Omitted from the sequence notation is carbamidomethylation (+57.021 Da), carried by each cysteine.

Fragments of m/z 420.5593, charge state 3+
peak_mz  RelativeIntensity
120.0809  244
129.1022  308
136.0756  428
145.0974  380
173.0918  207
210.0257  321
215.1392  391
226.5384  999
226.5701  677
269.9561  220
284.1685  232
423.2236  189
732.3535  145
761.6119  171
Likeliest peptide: TAEILGLDYHK
Estimated probability: 0.90
Monoisotopic mass: 1258.6558 Da
Precursor mass error: +0.3 ppm
From protein: Acetate kinase (ackA, A0ABX5QPL8)
Observed mass: 1258.656 Da
Annotation:
284.1685  y2
732.3535  y6
423.2236  y7(2+)
173.0918  b2
129.1022  y1-H2O
145.0974  a2
136.0756  Imm-Y

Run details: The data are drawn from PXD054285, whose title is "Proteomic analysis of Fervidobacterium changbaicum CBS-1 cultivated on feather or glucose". organism=Fervidobacterium changbaicum. Sample conditions: strain: CBS-1; genome: CP026721. Enzymatic digestion was performed using trypsin. Note that the instrument was Orbitrap Exploris 480.